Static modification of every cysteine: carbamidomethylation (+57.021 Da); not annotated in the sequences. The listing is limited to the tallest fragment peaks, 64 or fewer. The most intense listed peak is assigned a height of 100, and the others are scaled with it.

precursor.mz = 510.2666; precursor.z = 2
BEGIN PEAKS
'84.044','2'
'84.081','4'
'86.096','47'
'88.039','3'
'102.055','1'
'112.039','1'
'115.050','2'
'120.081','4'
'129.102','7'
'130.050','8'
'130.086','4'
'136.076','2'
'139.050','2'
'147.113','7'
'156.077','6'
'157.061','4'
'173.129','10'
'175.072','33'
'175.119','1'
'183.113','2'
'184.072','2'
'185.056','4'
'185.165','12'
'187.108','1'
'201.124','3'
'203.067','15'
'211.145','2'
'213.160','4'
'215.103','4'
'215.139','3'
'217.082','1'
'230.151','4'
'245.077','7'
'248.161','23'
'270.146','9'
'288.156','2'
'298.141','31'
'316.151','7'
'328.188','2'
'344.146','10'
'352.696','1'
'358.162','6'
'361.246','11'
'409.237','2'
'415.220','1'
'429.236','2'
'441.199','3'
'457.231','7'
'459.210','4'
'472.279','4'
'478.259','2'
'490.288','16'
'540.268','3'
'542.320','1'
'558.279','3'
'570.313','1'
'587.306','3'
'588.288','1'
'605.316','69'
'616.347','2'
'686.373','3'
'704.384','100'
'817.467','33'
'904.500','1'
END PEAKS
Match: DSLVDELTK
How sure: high
Not ruled out: none found
Molecular formula: C43H74N10O18
Share of listed intensity explained: 90%
Bond coverage: 8 of 8
Source protein: Uncharacterized protein (KIW84_074098, A0A9D4VSV0)
Residues: 307-315
Protein's organism: Pisum sativum
Observed mass: 1018.519 Da
Order taken from the database: none
Matched peaks:
BEGIN PEAKS
'84.044','2' [imm(E-H2O)]
'84.081','4' [imm(K-NH3)]
'86.096','47' [imm(L/I)]
'88.039','3' [a1+]
'102.055','1' [imm(E)]
'112.039','1' [?]
'115.050','2' [?]
'120.081','4' [?]
'129.102','7' [y1-H2O+]
'130.050','8' [?]
'130.086','4' [y1-NH3+]
'136.076','2' [?]
'139.050','2' [?]
'147.113','7' [y1+]
'156.077','6' [?]
'157.061','4' [?]
'173.129','10' [internal SL-CO]
'175.072','33' [a2+]
'175.119','1' [?]
'183.113','2' [internal SL-H2O]
'184.072','2' [?]
'185.056','4' [b2-H2O+]
'185.165','12' [internal LV-CO]
'187.108','1' [internal VD-CO]
'201.124','3' [internal SL]
'203.067','15' [b2+]
'211.145','2' [?]
'213.160','4' [internal LV]
'215.103','4' [internal VD]
'215.139','3' [internal LT]
'217.082','1' [internal DE-CO]
'230.151','4' [y2-H2O+]
'245.077','7' [internal DE]
'248.161','23' [y2+]
'270.146','9' [?]
'288.156','2' [a3+]
'298.141','31' [b3-H2O+]
'316.151','7' [b3+]
'328.188','2' [internal LVD]
'344.146','10' [internal VDE]
'352.696','1' [y6++]
'358.162','6' [internal DEL]
'361.246','11' [y3+]
'409.237','2' [y7++]
'415.220','1' [b4+]
'429.236','2' [?]
'441.199','3' [?]
'457.231','7' [internal LVDE]
'459.210','4' [internal DELT]
'472.279','4' [y4-H2O+]
'478.259','2' [?]
'490.288','16' [y4+]
'540.268','3' [?]
'542.320','1' [?]
'558.279','3' [?]
'570.313','1' [?]
'587.306','3' [y5-H2O+]
'588.288','1' [y5-NH3+]
'605.316','69' [y5+]
'616.347','2' [?]
'686.373','3' [y6-H2O+]
'704.384','100' [y6+]
'817.467','33' [y7+]
'904.500','1' [y8+]
END PEAKS

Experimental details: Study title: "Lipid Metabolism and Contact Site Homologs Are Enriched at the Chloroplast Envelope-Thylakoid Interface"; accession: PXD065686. Sample: Lathyrus oleraceus. Recorded for this sample: material: chloroplast membrane fraction; extract: sucrose gradient membrane fraction, in-gel tryptic digest. The peptides result from digestion with trypsin. Tandem mass spectra were obtained on Orbitrap Eclipse.